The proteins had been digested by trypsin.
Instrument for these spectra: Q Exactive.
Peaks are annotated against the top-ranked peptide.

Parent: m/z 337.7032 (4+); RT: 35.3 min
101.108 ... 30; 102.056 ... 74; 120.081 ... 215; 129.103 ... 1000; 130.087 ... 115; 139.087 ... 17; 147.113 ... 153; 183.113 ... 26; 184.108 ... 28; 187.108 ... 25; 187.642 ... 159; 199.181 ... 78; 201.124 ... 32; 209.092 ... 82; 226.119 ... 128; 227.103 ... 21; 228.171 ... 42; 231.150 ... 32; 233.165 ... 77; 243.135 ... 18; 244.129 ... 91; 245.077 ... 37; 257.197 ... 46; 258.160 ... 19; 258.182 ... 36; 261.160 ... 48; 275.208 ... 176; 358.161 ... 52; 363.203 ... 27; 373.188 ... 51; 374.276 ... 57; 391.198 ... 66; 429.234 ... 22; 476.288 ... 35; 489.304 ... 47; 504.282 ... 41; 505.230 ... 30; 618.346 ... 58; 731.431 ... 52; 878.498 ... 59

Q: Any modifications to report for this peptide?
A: No modification to report.

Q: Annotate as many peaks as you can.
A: 147.113 (y1), 275.208 (y2), 374.276 (y3), 187.642 (y3 2+), 489.304 (y4), 618.346 (y5), 731.431 (y6), 878.498 (y7), 129.103 (y1-H2O), 130.087 (y1-NH3), 257.197 (y2-H2O), 258.182 (y2-NH3), 199.181 (a2), 358.161 (LED internal), 391.198 (DKF internal), 504.282 (LDKF internal), 505.230 (FLED internal), 101.108 (imm K), 102.056 (imm E), 120.081 (imm F)

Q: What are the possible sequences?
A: LLDKFLEDVKK
Certainty: 0.99